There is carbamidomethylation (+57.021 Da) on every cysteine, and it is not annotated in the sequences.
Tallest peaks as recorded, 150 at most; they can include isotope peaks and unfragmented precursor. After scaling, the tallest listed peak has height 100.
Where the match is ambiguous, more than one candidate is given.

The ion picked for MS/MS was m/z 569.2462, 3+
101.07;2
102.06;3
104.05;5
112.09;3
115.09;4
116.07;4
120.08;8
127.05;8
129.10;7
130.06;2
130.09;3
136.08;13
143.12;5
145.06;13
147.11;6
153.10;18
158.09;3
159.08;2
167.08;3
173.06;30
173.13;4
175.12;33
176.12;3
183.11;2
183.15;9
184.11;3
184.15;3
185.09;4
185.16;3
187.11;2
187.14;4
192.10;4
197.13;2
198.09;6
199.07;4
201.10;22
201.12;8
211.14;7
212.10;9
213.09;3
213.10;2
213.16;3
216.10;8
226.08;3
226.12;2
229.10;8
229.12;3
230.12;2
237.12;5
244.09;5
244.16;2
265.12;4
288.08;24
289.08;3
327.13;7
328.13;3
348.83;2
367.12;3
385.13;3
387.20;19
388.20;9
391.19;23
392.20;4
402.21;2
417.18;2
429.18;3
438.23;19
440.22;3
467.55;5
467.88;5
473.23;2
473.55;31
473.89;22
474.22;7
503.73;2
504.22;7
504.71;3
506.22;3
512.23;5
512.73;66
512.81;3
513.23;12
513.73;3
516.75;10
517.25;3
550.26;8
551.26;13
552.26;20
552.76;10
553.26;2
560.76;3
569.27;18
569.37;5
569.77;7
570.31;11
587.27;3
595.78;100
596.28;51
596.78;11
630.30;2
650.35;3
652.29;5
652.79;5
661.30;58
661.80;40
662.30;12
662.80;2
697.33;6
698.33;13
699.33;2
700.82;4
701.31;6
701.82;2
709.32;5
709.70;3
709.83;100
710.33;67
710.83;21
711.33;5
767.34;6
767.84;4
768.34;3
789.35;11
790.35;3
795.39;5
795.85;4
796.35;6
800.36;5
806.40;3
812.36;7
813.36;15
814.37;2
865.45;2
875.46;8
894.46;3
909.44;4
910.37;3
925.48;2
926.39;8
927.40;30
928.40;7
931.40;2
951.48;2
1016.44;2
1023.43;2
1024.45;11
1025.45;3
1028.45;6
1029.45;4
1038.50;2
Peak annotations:
mz,ion
175.12,y1 +R
391.19,y3 +SE
506.22,y4 +D
789.35,y6 +PW
473.23,y7(2+) +R
516.75,y8(2+) +S
552.26,y9(2+) +A
595.78,y10(2+) +S
661.30,y11(2+) +M
709.83,y12(2+) +P
473.55,y12(3+)
767.34,y13(2+) +D
795.85,y14(2+) +G
173.06,b2 +N(+0.98)G
288.08,b3 +D
385.13,b4 +P
158.09,y1-NH3
587.27,y10-NH3(2+)
652.29,y11-H2O(2+)
700.82,y12-H2O(2+)
701.31,y12-NH3(2+)
367.12,b4-H2O
145.06,a2
159.08,int SA
185.09,int DP-CO
201.10,int PM-CO
213.09,int DP
229.10,int PM
402.21,int SASR
630.30,int PMSASR
102.06,imm. E
104.05,imm. M
112.09,imm. R-NH3
176.12,y1 M+1
289.08,b3 M+1
392.20,y3 M+1
473.89,y12(3+) M+1
474.22,y12(3+) M+2
517.25,y8(2+) M+1
552.76,y9(2+) M+1
553.26,y9(2+) M+2
596.28,y10(2+) M+1
596.78,y10(2+) M+2
652.79,y11-H2O(2+) M+1
661.80,y11(2+) M+1
662.30,y11(2+) M+2
662.80,y11(2+) M+3
701.82,y12-NH3(2+) M+1
710.33,y12(2+) M+1
710.83,y12(2+) M+2
711.33,y12(2+) M+3
767.84,y13(2+) M+1
768.34,y13(2+) M+2
790.35,y6 M+1
Peptide call: N(+0.98)GDPMSASRPWDSER
Assignment confidence: confident, 98%
Mods: deamidation on N1
Elemental formula: C69H104N22O27S
Theoretical neutral mass: 1704.7162 Da
Precursor mass error: +0.3 ppm
Bond coverage: 12 of 14
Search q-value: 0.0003
Observed mass: 1704.717 Da

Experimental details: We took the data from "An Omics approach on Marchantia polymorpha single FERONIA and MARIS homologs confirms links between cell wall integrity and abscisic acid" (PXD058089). This one is from Marchantia polymorpha. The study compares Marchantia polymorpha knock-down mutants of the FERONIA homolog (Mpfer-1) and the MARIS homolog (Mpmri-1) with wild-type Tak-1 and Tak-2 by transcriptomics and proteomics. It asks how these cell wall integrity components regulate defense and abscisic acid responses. Conditions of this sample: run type: fraction series; material: thallus with rhizoids; pooled conditions: Tak-1, Tak-2, Mpfer-1, Mpmri-1; extract: strong cation exchange fractionation; fraction: SCX fraction 6. The digest was prepared with trypsin. The instrument in this experiment was Q Exactive Plus; ions were fragmented by HCD.